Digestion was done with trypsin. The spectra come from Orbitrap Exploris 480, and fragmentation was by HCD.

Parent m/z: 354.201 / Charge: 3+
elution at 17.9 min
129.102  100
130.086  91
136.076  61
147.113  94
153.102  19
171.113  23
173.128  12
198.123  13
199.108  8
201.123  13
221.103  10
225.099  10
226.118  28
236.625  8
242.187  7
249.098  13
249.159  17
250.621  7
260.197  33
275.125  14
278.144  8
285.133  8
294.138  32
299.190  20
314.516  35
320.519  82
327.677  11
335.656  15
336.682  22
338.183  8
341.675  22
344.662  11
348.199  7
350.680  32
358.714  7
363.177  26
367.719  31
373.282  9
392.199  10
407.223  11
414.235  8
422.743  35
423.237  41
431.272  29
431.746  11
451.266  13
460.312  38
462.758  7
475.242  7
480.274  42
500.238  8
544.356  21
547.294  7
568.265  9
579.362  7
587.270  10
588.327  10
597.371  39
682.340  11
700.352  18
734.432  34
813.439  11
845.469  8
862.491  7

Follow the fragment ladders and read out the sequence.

In neutral form, the 3+ precursor at m/z 354.201 has a mass of 1059.581 Da.

The y ladder begins at 19.018 (water plus a proton) and is read from the C-terminus:
y1 147.113: +128.095 = K
y2 260.197: +113.084 = L/I
y3 373.282: +113.085 = L/I
y4 460.312: +87.030 = S
y5 597.371: +137.059 = H
y6 734.432: +137.061 = H
y7 862.491: +128.059 = Q
Final y -> MH+: 198.10 = a gap that may be P + T (this step gives no order)

So far the sequence reads {198.10}QHHSLLK, with masses in place of the unread parts. Read L as L or I.

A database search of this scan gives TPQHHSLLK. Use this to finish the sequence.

TP accounts for the 198.10 gap (calc. 198.100).
Whole peptide: calculated 1059.583 Da, measured 1059.581.

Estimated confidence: 0.99
Identified fragments:
* 129.102 = y1-H2O
* 130.086 = y1-NH3
* 147.113 = y1
* 171.113 = a2
* 173.128 = internal SL-CO
* 198.123 = internal PQ-CO
* 199.108 = b2
* 201.123 = internal SL
* 225.099 = internal HS
* 226.118 = internal PQ
* 242.187 = y2-H2O
* 260.197 = y2
* 275.125 = internal HH
* 299.190 = y5++
* 320.519 = y8+++
* 335.656 = b6-H2O++
* 338.183 = internal HSL
* 344.662 = b6++
* 348.199 = precursor-H2O+++
* 358.714 = y6-H2O++
* 363.177 = internal PQH
* 367.719 = y6++
* 373.282 = y3
* 392.199 = b7-H2O++
* 422.743 = y7-H2O++
* 423.237 = y7-NH3++
* 431.746 = y7++
* 451.266 = internal HSLL
* 460.312 = y4
* 475.242 = internal HHSL
* 480.274 = y8++
* 500.238 = internal PQHH
* 579.362 = y5-H2O
* 587.270 = internal PQHHS
* 597.371 = y5
* 700.352 = internal PQHHSL
* 734.432 = y6
* 845.469 = y7-NH3
* 862.491 = y7